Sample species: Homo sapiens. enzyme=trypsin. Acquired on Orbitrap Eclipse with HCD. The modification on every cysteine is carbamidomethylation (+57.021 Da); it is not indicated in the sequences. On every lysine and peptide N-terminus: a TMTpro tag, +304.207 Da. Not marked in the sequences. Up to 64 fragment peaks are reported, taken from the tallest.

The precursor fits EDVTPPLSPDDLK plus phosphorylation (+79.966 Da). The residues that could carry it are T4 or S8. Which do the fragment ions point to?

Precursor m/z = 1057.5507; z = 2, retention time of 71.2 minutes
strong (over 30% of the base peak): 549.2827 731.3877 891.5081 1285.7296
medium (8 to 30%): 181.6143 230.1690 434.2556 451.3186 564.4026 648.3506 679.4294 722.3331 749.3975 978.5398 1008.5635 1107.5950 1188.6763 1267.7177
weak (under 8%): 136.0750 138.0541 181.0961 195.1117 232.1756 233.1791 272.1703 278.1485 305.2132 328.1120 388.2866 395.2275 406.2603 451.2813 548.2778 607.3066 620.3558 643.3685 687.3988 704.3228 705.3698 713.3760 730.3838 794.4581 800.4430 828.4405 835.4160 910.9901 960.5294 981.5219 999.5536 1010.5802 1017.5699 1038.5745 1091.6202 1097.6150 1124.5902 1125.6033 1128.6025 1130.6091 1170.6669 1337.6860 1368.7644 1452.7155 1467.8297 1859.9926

The assignment to T4 agrees with y6+ at 978.5398, y8+ at 1188.6763 and y9+ at 1285.7296, while the assignment to S8 does not. Site assignment: T4 (EDVT(ph)PPLSPDDLK).

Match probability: 0.99
Fragment matches: 451.3186 y1+; 564.4026 y2+; 679.4294 y3+; 794.4581 y4+; 891.5081 y5+; 978.5398 y6+; 1091.6202 y7+; 1188.6763 y8+; 1285.7296 y9+; 643.3685 y9++; 434.2556 b1+; 549.2827 b2+; 648.3506 b3+; 960.5294 y6-H2O+; 1170.6669 y8-H2O+; 1267.7177 y9-H2O+; 1368.7644 y10-H3PO4+; 1467.8297 y11-H3PO4+; 731.3877 b4-H3PO4+; 828.4405 b5-H3PO4+; 1038.5745 b7-H3PO4+; 1125.6033 b8-H3PO4+; 1337.6860 b10-H3PO4+; 1452.7155 b11-H3PO4+; 406.2603 a1+; 620.3558 a3+; 1008.5635 precursor-H3PO4++; 195.1117 PP internal; 328.1120 PDD internal; 395.2275 PPLS internal; 607.3066 PPLSPD internal; 305.2132 intact tag